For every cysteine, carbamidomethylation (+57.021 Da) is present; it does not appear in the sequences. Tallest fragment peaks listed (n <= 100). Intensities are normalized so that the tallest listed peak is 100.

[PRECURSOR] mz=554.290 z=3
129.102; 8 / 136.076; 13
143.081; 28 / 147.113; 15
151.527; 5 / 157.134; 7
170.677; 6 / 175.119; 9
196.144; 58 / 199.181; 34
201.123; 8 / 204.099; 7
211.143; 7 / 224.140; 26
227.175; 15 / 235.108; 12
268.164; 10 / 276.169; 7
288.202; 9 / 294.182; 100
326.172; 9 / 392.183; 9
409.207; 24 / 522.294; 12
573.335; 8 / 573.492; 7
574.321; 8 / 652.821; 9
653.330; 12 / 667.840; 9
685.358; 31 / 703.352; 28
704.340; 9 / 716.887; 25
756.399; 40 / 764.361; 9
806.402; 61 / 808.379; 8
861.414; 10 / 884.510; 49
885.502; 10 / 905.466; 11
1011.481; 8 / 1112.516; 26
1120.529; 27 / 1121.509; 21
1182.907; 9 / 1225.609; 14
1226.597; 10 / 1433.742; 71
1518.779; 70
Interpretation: AALTALGADVAYIDFK plus a sodium ion in place of a proton (+21.982 Da), site not determined 0.90
Protein: La protein homolog (LOC113506909, A0A7E5WXI8); Protein positions: 263-278; Organism: Trichoplusia ni; Measured neutral mass: 1659.848 Da
Assignments: y1-18 (129.102), imm Y (136.076), b2 (143.081), y1 (147.113), internal AY (235.108), y2-18 (276.169), y2 (294.182), y3-17 (392.183), y3 (409.207), y4 (522.294), y12^2 (652.821), y5 (685.358), y13^2 (703.352), y6 (756.399), b9 (806.402), b10 (905.466), y10 (1120.529), y14 (1518.779)

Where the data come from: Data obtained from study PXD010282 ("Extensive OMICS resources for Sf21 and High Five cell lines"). Organisms in this study: Spodoptera frugiperda and Trichoplusia ni. Recorded for this sample: strain: High Five; material: cells; extract: tryptic peptides, high pH reversed-phase prefractionated; method: MaxQuant Andromeda peak list, HCD FTMS. Protease used: trypsin. Processing: isotope clusters collapsed and converted to charge 1; other peaks left as measured.